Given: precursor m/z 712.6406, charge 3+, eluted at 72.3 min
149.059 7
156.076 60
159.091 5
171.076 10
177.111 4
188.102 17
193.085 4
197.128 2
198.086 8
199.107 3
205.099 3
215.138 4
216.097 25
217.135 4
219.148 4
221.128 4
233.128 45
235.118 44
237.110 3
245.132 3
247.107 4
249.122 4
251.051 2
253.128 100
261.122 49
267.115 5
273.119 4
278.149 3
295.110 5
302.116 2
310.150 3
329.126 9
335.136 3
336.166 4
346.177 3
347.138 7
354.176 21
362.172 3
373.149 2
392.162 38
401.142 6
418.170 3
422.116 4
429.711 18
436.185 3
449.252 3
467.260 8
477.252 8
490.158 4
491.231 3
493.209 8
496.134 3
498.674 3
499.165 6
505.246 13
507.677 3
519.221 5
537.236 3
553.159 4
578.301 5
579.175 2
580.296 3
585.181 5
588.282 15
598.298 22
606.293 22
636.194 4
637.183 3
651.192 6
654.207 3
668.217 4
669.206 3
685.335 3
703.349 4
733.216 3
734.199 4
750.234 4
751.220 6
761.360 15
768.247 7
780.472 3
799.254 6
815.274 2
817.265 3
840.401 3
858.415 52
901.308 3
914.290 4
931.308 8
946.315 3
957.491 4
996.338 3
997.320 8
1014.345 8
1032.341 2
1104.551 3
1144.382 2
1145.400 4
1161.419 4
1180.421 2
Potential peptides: {"NTMC[+45.9877]TGNYTFVPYMITPH": "90%"}
Source protein: mitogen-activated protein kinase kinase kinase (MAP3K5, A0A8C0M897)
Location: 195-212
Observed mass: 2134.900 Da
Fragment ions: 156.08: y1+ | 253.13: y2+ | 354.18: y3+ | 467.26: y4+ | 598.30: y5+ | 761.36: y6+ | 858.42: y7+ | 429.71: y7++ | 957.49: y8+ | 1104.55: y9+ | 216.10: b2+ | 347.14: b3+ | 496.13: b4+ | 654.21: b6+ | 768.25: b7+ | 931.31: b8+ | 235.12: y2-H2O+ | 336.17: y3-H2O+ | 449.25: y4-H2O+ | 580.30: y5-H2O+ | 840.40: y7-H2O+ | 198.09: b2-H2O+ | 329.13: b3-H2O+ | 579.18: b5-H2O+ | 636.19: b6-H2O+ | 637.18: b6-NH3+ | 750.23: b7-H2O+ | 751.22: b7-NH3+ | 914.29: b8-NH3+ | 1014.35: b9-H2O+ | 1161.42: b10-H2O+ | 188.10: a2+ | 197.13: internal VP | 199.11: internal TP | 215.14: internal IT | 217.14: internal MI-CO | 221.13: internal TF-CO | 233.13: internal PY-CO | 245.13: internal MI | 249.12: internal TF | 251.05: internal C[+45.9877]T | 261.12: internal PY | 267.12: internal YM-CO | 273.12: internal TGN | 295.11: internal YM | 335.14: internal GNY | 346.18: internal MIT | 392.16: internal PYM | 422.12: internal C[+45.9877]TGN | 436.19: internal TGNY | 491.23: internal VPYM | 505.25: internal PYMI | 606.29: internal PYMIT | 703.35: internal PYMITP

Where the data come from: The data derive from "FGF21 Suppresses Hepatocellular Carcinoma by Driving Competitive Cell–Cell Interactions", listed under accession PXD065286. The sample comes from Canis lupus familiaris. Conditions of this sample: strain: MDCK; material: cells; genotype: FLAG-tagged ASK1 stable expression with tetracycline-inducible Scrib shRNA; extract: biotin switch, anti-FLAG immunoprecipitation of ASK1, trypsin digest. Digestion: trypsin. The measurements were made on Q Exactive.